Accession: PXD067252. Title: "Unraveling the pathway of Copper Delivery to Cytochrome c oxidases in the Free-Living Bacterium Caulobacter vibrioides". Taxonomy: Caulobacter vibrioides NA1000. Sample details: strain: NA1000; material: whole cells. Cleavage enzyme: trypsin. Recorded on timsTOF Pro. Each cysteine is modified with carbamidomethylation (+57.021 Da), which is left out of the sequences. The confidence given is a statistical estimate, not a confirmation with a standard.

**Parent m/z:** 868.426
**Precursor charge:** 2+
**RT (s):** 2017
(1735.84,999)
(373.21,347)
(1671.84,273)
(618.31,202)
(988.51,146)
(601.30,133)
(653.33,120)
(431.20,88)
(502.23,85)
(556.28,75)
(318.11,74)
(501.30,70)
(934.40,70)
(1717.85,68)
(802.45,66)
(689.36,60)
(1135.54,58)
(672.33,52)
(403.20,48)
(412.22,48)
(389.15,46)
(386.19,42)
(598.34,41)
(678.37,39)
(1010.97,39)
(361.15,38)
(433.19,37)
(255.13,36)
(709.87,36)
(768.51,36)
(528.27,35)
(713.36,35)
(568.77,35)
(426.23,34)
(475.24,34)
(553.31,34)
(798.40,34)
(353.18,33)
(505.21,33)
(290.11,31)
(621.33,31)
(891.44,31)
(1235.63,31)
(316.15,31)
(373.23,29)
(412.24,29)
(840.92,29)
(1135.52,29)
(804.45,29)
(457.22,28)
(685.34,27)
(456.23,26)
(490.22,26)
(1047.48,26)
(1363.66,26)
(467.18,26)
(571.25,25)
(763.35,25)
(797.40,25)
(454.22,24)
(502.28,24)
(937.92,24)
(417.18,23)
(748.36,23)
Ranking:
1) GEMLAVM[Oxidation]GELGMKPEK (prob. 99%)
Chemical formula: C73H126N18O24S3; From protein: Glutamine synthetase (glnA, A0A0H3C9D7); Neutral mass: 1734.837 Da
Peaks accounted for:
* 290.11 = a3
* 318.11 = b3
* 373.21 = y3
* 403.20 = a4
* 431.20 = b4
* 501.30 = y4
* 502.23 = b5
* 601.30 = b6
* 621.33 = y12-64^2
* 653.33 = y12^2
* 672.33 = y6-17
* 689.36 = y6
* 709.87 = y13^2
* 802.45 = y7
* 934.40 = b9
* 988.51 = y9
* 1047.48 = b10
* 1135.54 = y10
* 1363.66 = b13
* 1735.84 = prec